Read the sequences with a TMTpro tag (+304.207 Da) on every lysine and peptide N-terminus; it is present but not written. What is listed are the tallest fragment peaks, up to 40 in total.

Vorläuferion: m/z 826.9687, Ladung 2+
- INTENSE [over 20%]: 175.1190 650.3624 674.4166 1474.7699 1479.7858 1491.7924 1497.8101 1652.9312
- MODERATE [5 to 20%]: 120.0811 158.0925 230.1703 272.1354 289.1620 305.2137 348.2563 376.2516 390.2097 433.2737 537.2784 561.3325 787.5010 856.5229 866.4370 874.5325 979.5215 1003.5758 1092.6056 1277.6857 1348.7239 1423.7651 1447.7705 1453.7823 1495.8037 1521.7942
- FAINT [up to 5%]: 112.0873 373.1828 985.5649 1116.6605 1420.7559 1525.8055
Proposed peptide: AGQLLSELFTNR
Est. probability: 90%
Also possible: AGQLISELFTNR (10%)
Leucine and isoleucine cannot be told apart here.
PTMs: only the fixed ones
Theoretical neutral mass: 1651.9218 Da
Precursor mass error: +0.6 ppm
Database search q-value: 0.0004
Residues whose order the peaks leave open: none
Peak assignments under the best match: 112.0873 (Imm-R-NH3), 120.0811 (Imm-F), 158.0925 (y1-NH3), 175.1190 (y1), 272.1354 (y2-NH3), 289.1620 (y2), 305.2137 (whole tag), 348.2563 (a1), 373.1828 (y3-NH3), 376.2516 (b1), 390.2097 (y3), 433.2737 (b2), 537.2784 (y4), 561.3325 (b3), 650.3624 (y5), 674.4166 (b4), 787.5010 (b5), 856.5229 (b6-H2O), 866.4370 (y7), 874.5325 (b6), 979.5215 (y8), 985.5649 (b7-H2O), 1003.5758 (b7), 1092.6056 (y9), 1116.6605 (b8), 1277.6857 (y11), 1652.9312 (precursor)

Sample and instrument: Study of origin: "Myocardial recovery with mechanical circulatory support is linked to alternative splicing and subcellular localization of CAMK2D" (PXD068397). The sample under study is from Homo sapiens. Proteins were digested with trypsin. Note that the instrument was Q Exactive HF-X. These are deconvoluted peaks, so an ion of higher charge, the precursor included, can appear at its 1+ m/z.